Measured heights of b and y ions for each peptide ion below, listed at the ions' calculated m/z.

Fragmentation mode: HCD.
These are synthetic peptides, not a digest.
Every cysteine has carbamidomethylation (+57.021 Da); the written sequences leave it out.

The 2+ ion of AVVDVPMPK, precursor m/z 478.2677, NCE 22
171.113:0.410 "b2"
244.166:0.070 "y2"
270.181:0.090 "b3"
385.208:0.060 "b4"
393.215:0.240 "y7++"
442.749:0.030 "y8++"
472.259:0.200 "y4"
484.277:0.040 "b5"
571.327:0.130 "y5"
686.354:0.390 "y6"
712.370:0.010 "b7"
785.423:1.000 "y7"

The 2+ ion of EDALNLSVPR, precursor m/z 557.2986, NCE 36
175.119:0.110 "y1"
245.077:0.340 "b2"
272.172:0.440 "y2"
316.114:0.230 "b3"
371.240:0.160 "y3"
429.198:0.010 "b4"
458.272:0.690 "y4"
571.356:0.470 "y5"
685.399:1.000 "y6"
798.483:0.290 "y7"
869.520:0.190 "y8"
984.547:0.040 "y9"

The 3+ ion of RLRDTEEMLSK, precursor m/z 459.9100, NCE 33
147.113:0.600 "y1"
234.145:0.240 "y2"
271.164:0.360 "b4++"
347.229:0.070 "y3"
386.209:0.090 "b6++"
450.730:1.000 "b7++"
516.251:0.770 "b8++"
541.320:0.060 "b4"
572.793:0.350 "b9++"
607.312:0.210 "y5"
616.309:0.140 "b10++"
900.453:0.050 "b7"
1031.494:0.070 "b8"